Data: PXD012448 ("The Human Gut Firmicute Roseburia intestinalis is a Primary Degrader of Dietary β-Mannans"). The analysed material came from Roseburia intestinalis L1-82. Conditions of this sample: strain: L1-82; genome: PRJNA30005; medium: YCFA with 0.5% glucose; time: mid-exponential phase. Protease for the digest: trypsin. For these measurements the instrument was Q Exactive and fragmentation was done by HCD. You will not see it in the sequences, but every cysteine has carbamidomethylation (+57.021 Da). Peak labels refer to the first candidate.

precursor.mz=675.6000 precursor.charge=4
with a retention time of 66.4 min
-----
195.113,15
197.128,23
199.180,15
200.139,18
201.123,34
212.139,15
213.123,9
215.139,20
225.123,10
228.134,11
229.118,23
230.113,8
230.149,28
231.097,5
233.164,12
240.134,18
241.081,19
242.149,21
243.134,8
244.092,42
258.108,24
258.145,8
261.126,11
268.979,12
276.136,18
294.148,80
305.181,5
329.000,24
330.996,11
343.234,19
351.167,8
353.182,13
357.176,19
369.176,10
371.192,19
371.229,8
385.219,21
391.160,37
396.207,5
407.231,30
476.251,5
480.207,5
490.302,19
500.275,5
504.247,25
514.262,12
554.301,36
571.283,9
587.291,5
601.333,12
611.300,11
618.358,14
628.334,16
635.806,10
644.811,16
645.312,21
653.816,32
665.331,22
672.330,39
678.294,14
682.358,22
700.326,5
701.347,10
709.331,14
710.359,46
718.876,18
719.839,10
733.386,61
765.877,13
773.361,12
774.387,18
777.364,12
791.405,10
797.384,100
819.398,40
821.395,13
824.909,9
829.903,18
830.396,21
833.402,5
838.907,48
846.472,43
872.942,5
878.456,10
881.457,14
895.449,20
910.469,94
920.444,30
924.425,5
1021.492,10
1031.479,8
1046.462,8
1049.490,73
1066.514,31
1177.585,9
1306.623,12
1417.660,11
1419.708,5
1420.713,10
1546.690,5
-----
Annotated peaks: 201.123 (a(2)+) | 215.139 (EI-CO internal) | 225.123 (EI-H2O internal) | 229.118 (b(2)+) | 230.113 (QE-CO internal) | 230.149 (y(2)-CH4SO+) | 231.097 (TE internal) | 240.134 (EK-H2O internal) | 242.149 (IQ internal) | 243.134 (EI internal) | 244.092 (DQ internal) | 258.108 (QE internal) | 258.145 (EK internal) | 261.126 (IM[Oxidation] internal) | 276.136 (y(2)-H2O+) | 294.148 (y(2)+) | 343.234 (y(3)-CH4SO+) | 353.182 (EIQ-H2O internal) | 357.176 (IDQ internal) | 371.192 (EIQ internal) | 371.229 (KEI internal) | 385.219 (b(3)+) | 391.160 (DQF internal) | 407.231 (y(3)+) | 490.302 (y(4)-CH4SO+) | 504.247 (IDQF internal) | 514.262 (b(4)+) | 554.301 (y(4)+) | 571.283 (b(5)+) | 618.358 (y(5)-CH4SO+) | 644.811 (b(11)-H2O++) | 645.312 (b(11)-H2O++ 13C) | 653.816 (b(11)++) | 665.331 (y(5)-NH3+) | 672.330 (b(6)+) | 682.358 (y(5)+) | 701.347 (b(12)-H2O++) | 710.359 (b(12)++) | 733.386 (y(6)-CH4SO+) | 765.877 (b(13)-NH3++) | 774.387 (b(13)++) | 791.405 (a(7)+) | 797.384 (y(6)+) | 819.398 (b(7)+) | 829.903 (b(14)-H2O++) | 830.396 (b(14)-NH3++) | 838.907 (b(14)++) | 846.472 (y(7)-CH4SO+) | 881.457 (y(14)-H2O++) | 895.449 (b(15)++) | 910.469 (y(7)+) | 920.444 (b(8)+) | 1021.492 (a(9)+) | 1031.479 (b(9)-H2O+) | 1049.490 (b(9)+) | 1177.585 (b(10)+) | 1306.623 (b(11)+) | 1419.708 (b(12)+)
ID: DLREGTFTEKEIQEIIDQFIM[Oxidation]K (99%)
Modified residues: oxidation on M21
Molecular formula: C119H191N29O40S
Precursor mass error: +6.8 ppm
Precursor neutral mass: 2698.371 Da
Order not shown by the fragments: D1-L2, M21-K22